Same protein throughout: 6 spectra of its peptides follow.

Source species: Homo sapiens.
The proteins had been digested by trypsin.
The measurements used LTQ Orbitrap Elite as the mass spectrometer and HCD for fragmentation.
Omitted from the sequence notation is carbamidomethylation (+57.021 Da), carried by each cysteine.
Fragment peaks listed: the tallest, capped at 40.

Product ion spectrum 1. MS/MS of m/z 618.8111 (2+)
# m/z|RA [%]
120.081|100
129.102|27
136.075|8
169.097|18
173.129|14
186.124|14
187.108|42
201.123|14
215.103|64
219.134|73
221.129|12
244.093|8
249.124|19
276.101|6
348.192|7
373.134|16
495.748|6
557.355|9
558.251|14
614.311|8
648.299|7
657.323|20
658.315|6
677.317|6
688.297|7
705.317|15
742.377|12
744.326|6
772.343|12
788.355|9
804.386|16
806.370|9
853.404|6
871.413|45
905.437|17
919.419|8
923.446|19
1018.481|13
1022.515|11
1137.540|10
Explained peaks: 120.081 imm F | 219.134 y2 | 215.103 b2 | 871.413 b8 | 187.108 a2 | 923.446 y8 | 249.124 int FT | 905.437 y8-H2O | 373.134 int DQE | 201.123 y2-H2O | 186.124 int GK | 1018.481 b9 | 221.129 int FT-CO | 742.377 b7 | 1022.515 y9 | 1137.540 y10 | 614.311 b6 | 244.093 int DQ | 348.192 y3-H2O | 853.404 b8-H2O
Candidate peptides:
1. VDVGKDQEFTV - 0.99

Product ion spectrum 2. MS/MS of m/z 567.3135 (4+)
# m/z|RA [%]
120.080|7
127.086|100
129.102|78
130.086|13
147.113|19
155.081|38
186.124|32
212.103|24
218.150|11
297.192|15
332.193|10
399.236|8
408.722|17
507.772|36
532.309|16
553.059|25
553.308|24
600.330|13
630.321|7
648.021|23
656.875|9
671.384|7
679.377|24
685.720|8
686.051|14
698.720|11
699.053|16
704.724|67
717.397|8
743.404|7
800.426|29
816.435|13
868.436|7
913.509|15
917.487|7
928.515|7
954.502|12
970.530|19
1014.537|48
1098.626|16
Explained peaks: 127.086 a2 | 129.102 y1-H2O | 704.724 y20^3 | 1014.537 y9 | 155.081 b2 | 507.772 y9^2 | 186.124 int GK | 553.059 y21^4 | 553.308 y21^4+i | 212.103 b3 | 679.377 y6 | 648.021 y18^3 | 147.113 y1 | 408.722 y7^2 | 532.309 y5 | 686.051 y19^3+i | 816.435 y7 | 130.086 y1-NH3 | 600.330 y11^2 | 954.502 b10 | 218.150 y2 | 332.193 y3 | 656.875 y12^2 | 717.397 b15-NH3^2 | 685.720 y19^3 | 120.080 imm F | 917.487 y8
Candidate peptides:
1. GPGLSRTGVELGKPTHFTVNAK - 0.99

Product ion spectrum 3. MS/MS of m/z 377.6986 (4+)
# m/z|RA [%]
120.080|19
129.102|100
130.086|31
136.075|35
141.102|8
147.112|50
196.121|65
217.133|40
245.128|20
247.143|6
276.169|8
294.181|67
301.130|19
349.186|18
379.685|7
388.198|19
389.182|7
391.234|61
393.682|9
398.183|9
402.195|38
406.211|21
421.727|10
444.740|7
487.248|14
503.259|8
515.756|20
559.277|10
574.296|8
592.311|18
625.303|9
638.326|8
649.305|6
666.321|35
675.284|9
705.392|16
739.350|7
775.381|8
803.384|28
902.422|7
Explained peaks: 129.102 y1-H2O | 294.181 y2 | 196.121 y3^2 | 391.234 y3 | 147.112 y1 | 217.133 int PF-CO | 402.195 b7^2 | 666.321 b6 | 136.075 imm Y | 130.086 y1-NH3 | 803.384 b7 | 406.211 b4 | 245.128 int PF | 515.756 b10^2 | 301.130 int YH | 120.080 imm F | 388.198 b4-H2O | 592.311 y6 | 349.186 b3 | 705.392 y7 | 487.248 b9^2 | 421.727 y8^2 | 559.277 b11^2 | 393.682 b7-NH3^2 | 398.183 int PYH | 503.259 b5 | 638.326 a6 | 276.169 y2-H2O | 574.296 y6-H2O | 389.182 b4-NH3 | 649.305 b6-NH3
Candidate peptides:
1. KYGGPYHIGGSPFK - 0.99

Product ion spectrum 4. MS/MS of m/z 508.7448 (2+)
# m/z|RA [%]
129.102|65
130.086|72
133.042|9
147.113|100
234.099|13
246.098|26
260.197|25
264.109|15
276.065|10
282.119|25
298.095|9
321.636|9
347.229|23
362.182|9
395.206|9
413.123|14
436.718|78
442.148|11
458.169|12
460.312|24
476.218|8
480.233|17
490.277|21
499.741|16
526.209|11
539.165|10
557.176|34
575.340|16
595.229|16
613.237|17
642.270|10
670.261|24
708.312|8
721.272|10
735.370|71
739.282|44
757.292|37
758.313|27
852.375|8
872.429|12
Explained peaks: 147.113 y1 | 436.718 y7^2 | 130.086 y1-NH3 | 735.370 y6 | 129.102 y1-H2O | 739.282 b7-H2O | 757.292 b7 | 557.176 b5 | 260.197 y2 | 282.119 b3 | 460.312 y4 | 670.261 b6 | 347.229 y3 | 480.233 y8^2 | 499.741 prec-H2O^2 | 575.340 y5 | 264.109 b3-H2O | 413.123 int HCD | 872.429 y7 | 442.148 b4 | 526.209 int HCDL | 642.270 a6 | 539.165 b5-H2O | 276.065 int CD | 133.042 imm C(cam) | 298.095 int HC
Candidate peptides:
1. GSHCDLSLK - 0.99

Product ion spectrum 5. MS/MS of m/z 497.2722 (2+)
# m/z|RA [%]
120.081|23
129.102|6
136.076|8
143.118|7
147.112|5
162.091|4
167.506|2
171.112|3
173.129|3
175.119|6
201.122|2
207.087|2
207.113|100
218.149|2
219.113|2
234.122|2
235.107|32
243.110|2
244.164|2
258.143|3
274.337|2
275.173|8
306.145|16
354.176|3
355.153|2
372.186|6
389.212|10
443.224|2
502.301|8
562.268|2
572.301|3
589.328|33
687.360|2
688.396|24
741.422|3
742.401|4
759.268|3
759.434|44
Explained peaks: 207.113 a2 | 759.434 y8 | 589.328 y6 | 235.107 b2 | 688.396 y7 | 120.081 imm F | 306.145 b3 | 389.212 y4 | 502.301 y5 | 275.173 y3 | 143.118 int AV-CO | 129.102 y1-H2O | 372.186 y4-NH3 | 147.112 y1 | 742.401 y8-NH3 | 171.112 int AV | 572.301 y6-NH3 | 258.143 y3-NH3 | 741.422 y8-H2O | 243.110 int NGA | 219.113 int FA | 201.122 y2-NH3 | 218.149 y2
Candidate peptides:
1. SFAVSLNGAK - 0.99

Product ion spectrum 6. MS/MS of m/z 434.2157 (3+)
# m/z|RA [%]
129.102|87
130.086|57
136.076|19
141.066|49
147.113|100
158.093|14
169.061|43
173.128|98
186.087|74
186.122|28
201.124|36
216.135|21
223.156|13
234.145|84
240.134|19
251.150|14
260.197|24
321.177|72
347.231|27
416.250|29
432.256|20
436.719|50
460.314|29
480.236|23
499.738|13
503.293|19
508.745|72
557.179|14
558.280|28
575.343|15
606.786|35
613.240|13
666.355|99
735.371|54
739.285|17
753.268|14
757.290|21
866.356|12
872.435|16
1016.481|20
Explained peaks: 147.113 y1 | 173.128 int LS-CO | 129.102 y1-H2O | 186.087 b2 | 508.745 y9^2 | 130.086 y1-NH3 | 735.371 y6 | 436.719 y7^2 | 169.061 b2-NH3 | 201.124 int LS | 606.786 y11-NH3^2 | 460.314 y4 | 558.280 y10^2 | 347.231 y3 | 260.197 y2 | 480.236 y8^2 | 1016.481 y9 | 872.435 y7 | 575.343 y5 | 158.093 a2 | 499.738 y9-H2O^2
Candidate peptides:
1. ANVGSHCDLSLK - 0.99

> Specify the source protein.
Filamin-A (FLNA, P21333).